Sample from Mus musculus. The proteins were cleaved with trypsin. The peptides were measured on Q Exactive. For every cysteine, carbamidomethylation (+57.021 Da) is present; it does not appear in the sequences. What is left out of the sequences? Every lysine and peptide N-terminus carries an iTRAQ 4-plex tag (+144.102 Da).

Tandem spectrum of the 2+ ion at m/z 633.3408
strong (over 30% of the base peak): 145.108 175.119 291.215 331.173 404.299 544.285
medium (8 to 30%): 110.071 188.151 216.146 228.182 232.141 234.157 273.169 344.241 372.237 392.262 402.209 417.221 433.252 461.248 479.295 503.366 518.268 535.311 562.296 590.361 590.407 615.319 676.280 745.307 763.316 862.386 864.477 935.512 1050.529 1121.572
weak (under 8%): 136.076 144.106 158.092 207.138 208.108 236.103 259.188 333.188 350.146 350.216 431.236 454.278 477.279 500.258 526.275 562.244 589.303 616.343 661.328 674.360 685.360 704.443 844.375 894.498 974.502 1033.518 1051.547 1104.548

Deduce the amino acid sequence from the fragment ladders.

Converting the precursor at m/z 633.3408 (2+) to neutral mass gives 1264.667 Da.

y series from the C-terminal end, starting value H2O + H+ (19.018):
y1 291.215: +272.197 = K(+144.10)
y2 404.299: +113.084 = L/I
y3 503.366: +99.067 = V
y4 590.407: +87.041 = S
y5 704.443: +114.036 = N
y6 864.477: +160.034 = C(+57.02)
y7 935.512: +71.035 = A
y8 1050.529: +115.017 = perhaps D
Delta mass, final y ion to intact peptide (MH+): 215.15 = A with the terminal +144.10

b series, N-terminal end first, starting from the mass of a proton (1.007):
b1 216.146: +215.139 = A with the terminal +144.10
b2 331.173: +115.027 = perhaps D
b3 402.209: +71.036 = A
b4 562.244: +160.035 = C(+57.02)
b5 676.280: +114.036 = N
b6 763.316: +87.036 = S
b7 862.386: +99.070 = V
Remainder from the last b ion to MH+ minus water: 385.28 = a gap consistent with K(+144.10) + L/I

These steps get as far as A[115.027]ACNSVLK, leaving the gaps open. Each L may be isoleucine.

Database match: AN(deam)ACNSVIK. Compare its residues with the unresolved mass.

115.027 = N(deam) (calculated 115.027)
Peptide mass: 1264.669 Da (calculated).

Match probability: 0.99
Matched peaks:
145.108	intact tag
188.151	a1
216.146	b1
291.215	y1
331.173	b2
402.209	b3
404.299	y2
503.366	y3
562.244	b4
590.407	y4
676.280	b5
704.443	y5
745.307	b6-H2O
763.316	b6
844.375	b7-H2O
862.386	b7
864.477	y6
935.512	y7
1033.518	y8-NH3
1050.529	y8